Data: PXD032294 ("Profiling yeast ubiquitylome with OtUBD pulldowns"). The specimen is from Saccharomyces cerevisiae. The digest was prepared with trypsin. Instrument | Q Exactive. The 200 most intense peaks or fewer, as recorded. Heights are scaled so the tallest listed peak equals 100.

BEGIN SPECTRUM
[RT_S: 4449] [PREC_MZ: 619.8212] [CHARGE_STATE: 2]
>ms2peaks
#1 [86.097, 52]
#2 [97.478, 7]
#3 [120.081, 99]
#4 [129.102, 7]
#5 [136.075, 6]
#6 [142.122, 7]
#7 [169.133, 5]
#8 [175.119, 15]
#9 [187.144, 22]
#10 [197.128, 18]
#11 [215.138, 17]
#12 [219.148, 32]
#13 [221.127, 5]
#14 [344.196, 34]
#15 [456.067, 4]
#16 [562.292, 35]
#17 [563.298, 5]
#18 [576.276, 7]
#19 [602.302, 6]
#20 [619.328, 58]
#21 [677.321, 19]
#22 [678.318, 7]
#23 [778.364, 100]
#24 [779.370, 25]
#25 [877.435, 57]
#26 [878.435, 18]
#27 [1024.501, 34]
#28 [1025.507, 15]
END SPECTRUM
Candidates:
#1 LTFVTDTNTAR: 99%
Mods: none | Elemental formula: C53H87N15O19 | Calculated mass: 1237.6303 Da | Matched intensity: 79% | Cleavages seen: 6 of 10 | From protein: Putative zinc metalloproteinase YIL108W (YIL108W, P40483) | Measured neutral mass: 1237.628 Da | Residues the ladder does not order: L1-T2, T7-A10
Interpreted peaks:
86.097,immonium L/I
120.081,immonium F
175.119,y1
187.144,a2
197.128,b2-H2O
215.138,b2
344.196,b3-H2O
562.292,y5
563.298,y5 isotope
677.321,y6
778.364,y7
779.370,y7 isotope
877.435,y8
878.435,y8 isotope
1024.501,y9
1025.507,y9 isotope